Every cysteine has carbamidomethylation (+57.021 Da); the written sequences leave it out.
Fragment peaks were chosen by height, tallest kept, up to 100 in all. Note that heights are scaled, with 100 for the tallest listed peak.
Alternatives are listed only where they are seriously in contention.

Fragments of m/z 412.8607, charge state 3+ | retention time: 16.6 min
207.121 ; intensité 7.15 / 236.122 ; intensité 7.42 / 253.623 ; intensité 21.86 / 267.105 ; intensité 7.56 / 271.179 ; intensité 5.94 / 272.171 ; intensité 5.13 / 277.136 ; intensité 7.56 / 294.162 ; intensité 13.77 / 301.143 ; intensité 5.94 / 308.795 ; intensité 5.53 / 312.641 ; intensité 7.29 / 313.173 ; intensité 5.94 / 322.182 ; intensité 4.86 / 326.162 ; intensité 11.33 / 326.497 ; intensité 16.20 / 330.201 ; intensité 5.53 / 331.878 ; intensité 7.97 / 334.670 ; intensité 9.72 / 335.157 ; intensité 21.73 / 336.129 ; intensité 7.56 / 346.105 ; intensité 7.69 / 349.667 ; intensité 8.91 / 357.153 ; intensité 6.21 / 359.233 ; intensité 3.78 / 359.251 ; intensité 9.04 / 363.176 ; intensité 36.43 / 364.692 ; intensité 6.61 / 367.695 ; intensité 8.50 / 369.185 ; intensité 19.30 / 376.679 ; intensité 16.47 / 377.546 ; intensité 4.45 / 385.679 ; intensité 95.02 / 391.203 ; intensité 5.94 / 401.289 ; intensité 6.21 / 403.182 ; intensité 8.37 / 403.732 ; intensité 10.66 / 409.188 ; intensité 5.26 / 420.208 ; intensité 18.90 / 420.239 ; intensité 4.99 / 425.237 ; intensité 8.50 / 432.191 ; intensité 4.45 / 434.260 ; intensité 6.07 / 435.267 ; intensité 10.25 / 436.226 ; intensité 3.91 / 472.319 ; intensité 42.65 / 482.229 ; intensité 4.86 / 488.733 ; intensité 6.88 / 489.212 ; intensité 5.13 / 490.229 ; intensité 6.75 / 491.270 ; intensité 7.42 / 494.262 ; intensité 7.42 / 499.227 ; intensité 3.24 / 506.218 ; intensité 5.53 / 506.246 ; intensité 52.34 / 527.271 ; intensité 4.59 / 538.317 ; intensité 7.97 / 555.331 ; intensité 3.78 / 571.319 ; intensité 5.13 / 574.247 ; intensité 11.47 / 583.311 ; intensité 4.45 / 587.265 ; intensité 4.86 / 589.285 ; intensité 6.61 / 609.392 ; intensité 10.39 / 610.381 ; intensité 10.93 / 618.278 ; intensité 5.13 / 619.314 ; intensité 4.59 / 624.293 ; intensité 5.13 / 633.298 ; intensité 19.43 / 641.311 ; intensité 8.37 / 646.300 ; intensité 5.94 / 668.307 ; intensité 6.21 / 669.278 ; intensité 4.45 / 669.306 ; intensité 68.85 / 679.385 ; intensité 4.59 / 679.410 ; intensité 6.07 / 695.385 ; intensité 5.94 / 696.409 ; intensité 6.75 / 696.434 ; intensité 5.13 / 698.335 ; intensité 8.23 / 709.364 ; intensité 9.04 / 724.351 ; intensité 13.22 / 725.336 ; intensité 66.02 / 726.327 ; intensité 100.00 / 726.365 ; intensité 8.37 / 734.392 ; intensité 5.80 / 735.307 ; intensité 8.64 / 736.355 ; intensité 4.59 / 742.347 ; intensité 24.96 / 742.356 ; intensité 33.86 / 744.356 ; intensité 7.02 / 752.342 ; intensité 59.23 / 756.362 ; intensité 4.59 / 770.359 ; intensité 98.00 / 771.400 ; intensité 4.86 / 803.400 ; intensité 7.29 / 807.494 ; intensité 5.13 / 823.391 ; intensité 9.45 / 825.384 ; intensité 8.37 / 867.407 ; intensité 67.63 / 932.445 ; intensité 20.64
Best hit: HRPDYTPHVD
Confidence in the match: 0.80
Lower-ranked matches: none found
Precursor neutral mass: 1235.560 Da
Matched peaks: 770.359 -> b6+; 385.679 -> b6++; 669.306 -> b5+; 867.407 -> b7+; 752.342 -> b6-H2O+; 506.246 -> b4+; 742.356 -> a6+; 253.623 -> b4++; 335.157 -> b5++; 369.185 -> RPD internal; 376.679 -> b6-H2O++; 294.162 -> b2+; 574.247 -> PDYTP internal; 641.311 -> a5+; 277.136 -> b2-NH3+; 489.212 -> b4-NH3+; 499.227 -> YTPH internal

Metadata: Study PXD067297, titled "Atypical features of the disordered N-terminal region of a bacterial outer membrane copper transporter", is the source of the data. organism=Caulobacter vibrioides NA1000. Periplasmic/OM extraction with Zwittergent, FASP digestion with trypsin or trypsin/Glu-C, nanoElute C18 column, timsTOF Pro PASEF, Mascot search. Recorded for this sample: strain: NA1000; medium: PYE. The digest was prepared with trypsin. For these measurements the instrument was timsTOF Pro.